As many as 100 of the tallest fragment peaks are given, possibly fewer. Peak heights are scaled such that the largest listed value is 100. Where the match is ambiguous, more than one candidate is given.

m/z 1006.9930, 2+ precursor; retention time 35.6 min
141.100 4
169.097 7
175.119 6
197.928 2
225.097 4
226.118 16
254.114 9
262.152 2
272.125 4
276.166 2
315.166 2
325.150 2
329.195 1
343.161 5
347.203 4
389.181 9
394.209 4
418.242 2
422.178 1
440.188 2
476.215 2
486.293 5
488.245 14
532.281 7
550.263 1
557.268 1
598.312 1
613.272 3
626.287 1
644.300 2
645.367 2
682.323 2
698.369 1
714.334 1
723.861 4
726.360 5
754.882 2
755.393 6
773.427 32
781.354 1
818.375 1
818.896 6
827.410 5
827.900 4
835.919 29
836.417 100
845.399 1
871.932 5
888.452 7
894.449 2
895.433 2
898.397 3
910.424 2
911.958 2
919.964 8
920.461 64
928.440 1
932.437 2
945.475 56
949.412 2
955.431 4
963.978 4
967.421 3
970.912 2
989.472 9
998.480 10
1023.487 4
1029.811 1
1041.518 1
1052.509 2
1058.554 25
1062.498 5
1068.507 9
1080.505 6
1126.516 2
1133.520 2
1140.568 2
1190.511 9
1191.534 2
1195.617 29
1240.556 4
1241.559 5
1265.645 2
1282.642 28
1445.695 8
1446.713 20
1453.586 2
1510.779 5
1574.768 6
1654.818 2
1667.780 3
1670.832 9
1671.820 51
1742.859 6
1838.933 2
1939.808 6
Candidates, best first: {"SSPAPQYSHLGDQINAATR": "99%"}
PTMs: none | Chemical formula: C85H133N27O30 | Calculated mass: 2011.9712 Da | Precursor error: +0.1 ppm | Backbone bonds with an ion: 16 of 18 | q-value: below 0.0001 | Protein: Heme oxygenase-like protein (SMACR_02567, A0A8S8ZVN9)
Assigned peaks: y1 (175.119) | y2 (276.166) | y3 (347.203) | y4 (418.242) | y5 (532.281) | y6 (645.367) | y7 (773.427) | y8 (888.452) | y9 (945.475) | y10 (1058.554) | y11 (1195.617) | y11++ (598.312) | y12 (1282.642) | y13 (1445.695) | y15 (1670.832) | y15++ (835.919) | y17 (1838.933) | y17++ (919.964) | b3 (272.125) | b4 (343.161) | b8 (818.375) | b9 (955.431) | b10 (1068.507) | b12 (1240.556) | y3-H2O (329.195) | y9-NH3 (928.440) | y10-NH3 (1041.518) | y12-NH3 (1265.645) | y15-NH3++ (827.410) | b3-H2O (254.114) | b4-H2O (325.150) | b6-H2O (550.263) | a4 (315.166) | prec-NH3++ (998.480) | PA-CO internal (141.100) | PA internal (169.097) | PQ internal (226.118) | PQY internal (389.181) | PAPQ internal (394.209) | PQYS internal (476.215) | PAPQY internal (557.268) | PQYSH internal (613.272) | PAPQYS internal (644.300) | PQYSHL internal (726.360) | b12 isotope (1241.559)
Another precursor seems to contribute: HSSQPSQAGSIPDFGGNYGGSGSYGHPESR, charge 3, m/z 1007.45; its peaks: b2 (225.097) | y2 (262.152) | b4 (440.188) | y4 (488.245) | y6 (682.323) | b10 (967.421) | b11 (1080.505) | y12 (1190.511)

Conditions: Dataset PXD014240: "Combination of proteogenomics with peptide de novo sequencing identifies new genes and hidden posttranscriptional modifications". The sample comes from Sordaria macrospora. Recorded for this sample: strain: R19027 (wild type); genotype: wild type; genome: PRJNA391581; material: mycelium; time: 7 days; medium: BMM liquid medium; method: trypsin digestion, pH 8. The sample was digested using trypsin.